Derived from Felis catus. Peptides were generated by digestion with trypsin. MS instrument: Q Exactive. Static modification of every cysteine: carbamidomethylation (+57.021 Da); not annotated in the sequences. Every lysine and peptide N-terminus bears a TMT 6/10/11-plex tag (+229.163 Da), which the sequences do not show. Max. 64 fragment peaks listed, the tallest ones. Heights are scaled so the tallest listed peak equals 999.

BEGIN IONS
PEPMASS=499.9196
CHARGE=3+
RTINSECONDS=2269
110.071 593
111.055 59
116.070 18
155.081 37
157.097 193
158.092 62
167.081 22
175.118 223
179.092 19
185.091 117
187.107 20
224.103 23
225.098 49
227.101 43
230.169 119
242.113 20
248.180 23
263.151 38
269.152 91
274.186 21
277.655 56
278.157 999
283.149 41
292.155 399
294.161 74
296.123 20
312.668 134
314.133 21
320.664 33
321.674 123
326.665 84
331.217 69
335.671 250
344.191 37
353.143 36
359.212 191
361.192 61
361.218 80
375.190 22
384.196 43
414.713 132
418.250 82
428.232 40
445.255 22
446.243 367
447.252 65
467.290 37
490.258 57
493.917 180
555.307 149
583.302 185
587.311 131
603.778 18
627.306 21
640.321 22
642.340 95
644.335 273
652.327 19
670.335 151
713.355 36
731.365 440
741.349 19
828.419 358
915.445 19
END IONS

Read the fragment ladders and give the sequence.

The precursor appears at m/z 499.9196 with charge 3+; its neutral mass is 1496.737 Da.

y series, reading in from the C-terminus, initial value water plus a proton (19.018):
y1 175.118: +156.100 = R
y2 274.186: +99.068 = V
y3 361.218: +87.032 = S
y4 490.258: +129.040 = E
y5 587.311: +97.053 = P
y6 644.335: +57.024 = G
y7 731.365: +87.030 = S
y8 828.419: +97.054 = P
y9 915.445: +87.026 = S
Taking the last y ion from MH+ leaves 582.30 = a stretch that the mass alone does not identify

b series (read from the N-terminus; start 1.007, a proton):
b1 359.212: +358.205 = E with the terminal +229.16
b2 446.243: +87.031 = S
b3 583.302: +137.059 = H
b4 670.335: +87.033 = S

The matching sequence is ESHSPSGPESVR, which has a calculated mass of 1496.742 Da.

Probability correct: 0.99
Labelled peaks: 175.12 = y1, 274.19 = y2, 361.22 = y3, 490.26 = y4, 587.31 = y5, 294.16 = y5(2+), 644.34 = y6, 731.37 = y7, 828.42 = y8, 414.71 = y8(2+), 915.45 = y9, 359.21 = b1, 446.24 = b2, 583.30 = b3, 292.16 = b3(2+), 670.34 = b4, 335.67 = b4(2+), 384.20 = b5(2+), 158.09 = y1-NH3, 344.19 = y3-NH3, 627.31 = y6-NH3, 713.36 = y7-H2O, 428.23 = b2-H2O, 283.15 = b3-H2O(2+), 652.33 = b4-H2O, 326.67 = b4-H2O(2+), 375.19 = b5-H2O(2+), 603.78 = b10-H2O(2+), 331.22 = a1, 418.25 = a2, 555.31 = a3, 642.34 = a4, 493.92 = parent-H2O(3+), 155.08 = GP internal, 157.10 = SP-CO internal, 167.08 = SP-H2O internal, 185.09 = SP internal, 187.11 = SV internal, 224.10 = PSG-H2O internal, 225.10 = SH internal, 227.10 = PE internal, 242.11 = PSG internal, 296.12 = PES-H2O internal, 314.13 = PES internal, 110.07 = H immonium, 230.17 = tag ion